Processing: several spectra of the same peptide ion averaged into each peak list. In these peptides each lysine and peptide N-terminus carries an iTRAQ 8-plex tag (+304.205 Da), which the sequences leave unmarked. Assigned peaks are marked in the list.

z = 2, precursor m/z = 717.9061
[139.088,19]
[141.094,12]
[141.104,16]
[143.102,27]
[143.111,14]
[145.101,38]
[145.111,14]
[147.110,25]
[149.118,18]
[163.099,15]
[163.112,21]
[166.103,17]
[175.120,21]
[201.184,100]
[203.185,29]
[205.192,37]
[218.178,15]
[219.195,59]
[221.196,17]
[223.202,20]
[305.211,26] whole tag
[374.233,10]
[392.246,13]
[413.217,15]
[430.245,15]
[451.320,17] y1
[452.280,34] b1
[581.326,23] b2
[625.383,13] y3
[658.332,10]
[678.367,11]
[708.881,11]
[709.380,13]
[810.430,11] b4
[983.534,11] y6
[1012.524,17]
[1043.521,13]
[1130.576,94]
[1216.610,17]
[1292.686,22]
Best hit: FETQSSK
ID confidence: highly likely
PTMs: only the fixed ones
Formula: C49[13C]14H103N15[15N]2O20
Share of listed intensity explained: 15%
Protein's organism: Escherichia coli
Residues whose order the peaks leave open: T3-Q4

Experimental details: Sample: Escherichia coli. Fragmentation technique: HCD.